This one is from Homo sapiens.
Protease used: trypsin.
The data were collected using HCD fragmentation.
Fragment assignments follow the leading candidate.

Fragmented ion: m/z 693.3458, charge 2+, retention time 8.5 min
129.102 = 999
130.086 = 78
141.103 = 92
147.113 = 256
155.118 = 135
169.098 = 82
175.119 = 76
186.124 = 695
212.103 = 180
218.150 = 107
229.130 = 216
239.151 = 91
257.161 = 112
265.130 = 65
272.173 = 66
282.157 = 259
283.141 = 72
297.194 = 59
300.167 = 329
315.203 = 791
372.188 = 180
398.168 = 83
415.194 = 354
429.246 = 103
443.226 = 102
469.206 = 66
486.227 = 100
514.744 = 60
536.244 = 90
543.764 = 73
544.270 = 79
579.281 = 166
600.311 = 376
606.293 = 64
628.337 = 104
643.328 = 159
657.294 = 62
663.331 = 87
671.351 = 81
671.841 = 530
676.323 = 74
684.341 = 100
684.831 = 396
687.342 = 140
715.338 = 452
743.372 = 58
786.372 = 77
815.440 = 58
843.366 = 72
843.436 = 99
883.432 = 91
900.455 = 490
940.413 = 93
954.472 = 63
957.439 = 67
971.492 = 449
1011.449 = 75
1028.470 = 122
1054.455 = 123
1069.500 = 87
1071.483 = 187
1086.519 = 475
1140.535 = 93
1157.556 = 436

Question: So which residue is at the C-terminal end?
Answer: Lysine, i.e. K.

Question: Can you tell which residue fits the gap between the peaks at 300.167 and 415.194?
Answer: Between the peaks lies a gap of 115.027, matching aspartate (D), for which the residue mass is 115.027.

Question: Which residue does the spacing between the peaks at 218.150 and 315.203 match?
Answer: A difference of 97.053 is observed; it matches proline (P), residue mass 97.053.

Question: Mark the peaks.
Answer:
y1: 147.113
y2: 218.150
y3: 315.203
y4: 429.246
y6: 600.311
y7: 715.338
y8: 843.436
y9: 900.455
y10: 971.492
y11: 1086.519
y11^2+: 543.764
y12: 1157.556
y12^2+: 579.281
y13^2+: 643.328
b2: 229.130
b3: 300.167
b4: 415.194
b5: 486.227
b7: 671.351
b8: 786.372
b10: 957.439
b11: 1071.483
b11^2+: 536.244
y1-18: 129.102
y1-17: 130.086
y3-18: 297.194
y9-17: 883.432
y10-17: 954.472
y11-17: 1069.500
y12-17: 1140.535
b2-17: 212.103
b3-18: 282.157
b3-17: 283.141
b4-17: 398.168
b5-17: 469.206
b10-17: 940.413
b11-17: 1054.455
a3: 272.173
precursor-18^2+: 684.341
precursor-17^2+: 684.831
int PA-28: 141.103
int PA: 169.098
int GK: 186.124
int AGK: 257.161
int DAGK: 372.188
y11^2+ isotope: 544.270

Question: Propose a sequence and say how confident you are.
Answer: (carb)-GKADAGKDGNNPAK
Chance of being right: 0.99

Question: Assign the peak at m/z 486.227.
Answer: That's b5 at m/z 486.227, in other words the first 5 residues (GKADA), charge 1+.

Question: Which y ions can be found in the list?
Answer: y1, y2, y3, y4, y6, y7, y8, y9, y10, y11, y12 and y13.

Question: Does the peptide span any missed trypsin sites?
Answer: 2 in total, after K2 and K7.

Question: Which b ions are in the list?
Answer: b2, b3, b4, b5, b7, b8, b10 and b11.